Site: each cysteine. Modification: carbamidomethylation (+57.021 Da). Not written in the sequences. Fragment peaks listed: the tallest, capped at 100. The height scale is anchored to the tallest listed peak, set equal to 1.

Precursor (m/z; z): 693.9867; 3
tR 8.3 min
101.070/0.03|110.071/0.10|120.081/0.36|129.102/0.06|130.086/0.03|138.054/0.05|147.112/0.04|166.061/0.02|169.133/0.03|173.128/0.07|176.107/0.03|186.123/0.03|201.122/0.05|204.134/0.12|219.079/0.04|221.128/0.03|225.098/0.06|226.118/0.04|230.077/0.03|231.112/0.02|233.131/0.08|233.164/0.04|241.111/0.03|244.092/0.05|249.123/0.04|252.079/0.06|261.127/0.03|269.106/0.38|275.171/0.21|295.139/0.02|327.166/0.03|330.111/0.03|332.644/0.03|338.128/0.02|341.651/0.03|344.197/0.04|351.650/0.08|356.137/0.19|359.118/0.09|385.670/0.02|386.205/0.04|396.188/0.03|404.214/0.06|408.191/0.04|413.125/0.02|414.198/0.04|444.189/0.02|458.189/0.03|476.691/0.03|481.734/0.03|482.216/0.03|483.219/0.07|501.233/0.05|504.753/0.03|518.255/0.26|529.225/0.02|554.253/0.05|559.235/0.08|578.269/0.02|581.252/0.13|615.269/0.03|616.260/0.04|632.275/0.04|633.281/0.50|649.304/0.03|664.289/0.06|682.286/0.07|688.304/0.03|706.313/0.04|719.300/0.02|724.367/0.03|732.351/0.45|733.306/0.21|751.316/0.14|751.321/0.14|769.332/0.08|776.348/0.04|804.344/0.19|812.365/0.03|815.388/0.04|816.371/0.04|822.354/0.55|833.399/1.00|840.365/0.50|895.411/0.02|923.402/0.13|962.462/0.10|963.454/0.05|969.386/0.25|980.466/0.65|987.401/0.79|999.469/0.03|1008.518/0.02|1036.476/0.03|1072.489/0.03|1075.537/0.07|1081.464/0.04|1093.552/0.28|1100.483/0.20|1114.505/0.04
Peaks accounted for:
101.070: imm. Q
110.071: imm. H
120.081: imm. F
129.102: y1-H2O
130.086: y1-NH3
147.112: y1
173.128: int. TV-CO
186.123: y2-H2O
201.122: int. TV
204.134: y2
219.079: int. AM[Oxidation]
221.128: int. FT-CO
225.098: int. HS
226.118: int. PQ
230.077: int. DN
231.112: int. FT-H2O
233.131: int. M[Oxidation]L-CO
241.111: a2
244.092: int. NE
249.123: int. FT
261.127: int. M[Oxidation]L
269.106: b2
275.171: y3
327.166: int. PQT
332.644: b6-H2O++
338.128: b3-H2O
341.651: b6++
356.137: b3
359.118: int. DNE
386.205: y4-H2O
404.214: y4
408.191: int. M[Oxidation]LF
414.198: int. SPQT
458.189: int. VDNE
481.734: y9-H2O++
501.233: y5-NH3
518.255: y5
581.252: b5
615.269: y6-H2O
616.260: y6-NH3
633.281: y6
664.289: b6-H2O
688.304: precursor-NH3+++
732.351: y7
751.321: b7-H2O
769.332: b7
812.365: a8
815.388: y8-H2O
816.371: y8-NH3
822.354: b8-H2O
833.399: y8
840.365: b8
923.402: b9-CH4SO
962.462: y9-H2O
969.386: b9-H2O
980.466: y9
987.401: b9
1072.489: a10
1075.537: y10-H2O
1093.552: y10
1100.483: b10
First choice: MHSPQTSAM[Oxidation]LFTVDNEAGK (secure, 99%)
Mods: oxidation on M9 | Chemical formula: C87H138N24O31S2 | Calculated mass: 2078.9401 Da | Explained intensity: 83% | Bond coverage: 16 of 18 | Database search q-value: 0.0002 | Observed mass: 2078.938 Da | Order taken from the database: M1-H2, P4-Q5

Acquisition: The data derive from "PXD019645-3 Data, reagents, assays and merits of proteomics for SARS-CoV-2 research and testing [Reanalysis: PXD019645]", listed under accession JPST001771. Conditions of this sample: material: cells. Proteins were subjected to digestion with trypsin. Recorded on Orbitrap Fusion Lumos.